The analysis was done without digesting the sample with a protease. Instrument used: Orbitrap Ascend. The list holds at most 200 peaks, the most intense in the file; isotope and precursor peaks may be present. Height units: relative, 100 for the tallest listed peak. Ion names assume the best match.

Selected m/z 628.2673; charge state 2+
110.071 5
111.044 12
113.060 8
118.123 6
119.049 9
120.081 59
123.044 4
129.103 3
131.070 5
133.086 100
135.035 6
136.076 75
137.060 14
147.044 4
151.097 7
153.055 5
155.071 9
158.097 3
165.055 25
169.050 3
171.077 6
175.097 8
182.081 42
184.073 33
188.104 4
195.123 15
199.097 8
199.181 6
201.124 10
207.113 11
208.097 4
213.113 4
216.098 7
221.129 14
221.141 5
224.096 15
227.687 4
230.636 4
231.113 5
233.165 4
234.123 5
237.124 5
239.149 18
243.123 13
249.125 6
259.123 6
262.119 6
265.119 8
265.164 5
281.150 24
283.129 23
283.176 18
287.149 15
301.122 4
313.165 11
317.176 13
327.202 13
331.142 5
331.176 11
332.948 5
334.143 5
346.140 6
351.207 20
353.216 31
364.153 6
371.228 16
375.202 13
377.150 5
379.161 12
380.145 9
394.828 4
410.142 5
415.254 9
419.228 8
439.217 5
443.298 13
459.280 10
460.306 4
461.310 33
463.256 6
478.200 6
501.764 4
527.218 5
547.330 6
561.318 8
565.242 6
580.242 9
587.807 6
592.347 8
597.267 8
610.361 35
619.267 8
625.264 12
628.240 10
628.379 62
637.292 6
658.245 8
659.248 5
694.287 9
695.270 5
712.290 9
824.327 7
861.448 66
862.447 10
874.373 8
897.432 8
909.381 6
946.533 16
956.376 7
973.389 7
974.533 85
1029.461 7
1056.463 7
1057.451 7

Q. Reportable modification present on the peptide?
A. Nope.

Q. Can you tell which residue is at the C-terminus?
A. Residue: tyrosine (Y).

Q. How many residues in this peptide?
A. The peptide is 10 residues long.

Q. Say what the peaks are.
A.
y1 +Y 182.081
y2 +T 283.129
b2 +FT 249.125
b3 +D 364.153
b4 +N 478.200
b5 +F 625.264
b6 +S 712.290
b8 +FN 973.389
y2-18 265.119
y3-18 379.161
y3-17 380.145
y4-17 527.218
y7-18 874.373
b2-18 231.113
b3-18 346.140
b6-18 694.287
b6-17 695.270
b8-17 956.376
b9-18 1056.463
a2 221.129
a5 597.267
prec-18(2+) 619.267
int DNF 377.150
imm. F 120.081
imm. Y 136.076

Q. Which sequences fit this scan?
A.
#1 FTDNFSFNTY (prob. 0.99)

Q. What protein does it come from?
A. Histone-lysine N-methyltransferase SETDB2 (SETDB2, Q96T68), residues 218 to 227.

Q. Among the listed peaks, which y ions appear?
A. y1 and y2.

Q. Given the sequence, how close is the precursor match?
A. m/z calculated: 628.2669. Resulting error: +0.6 ppm.

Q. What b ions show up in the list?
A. b2, b3, b4, b5, b6 and b8.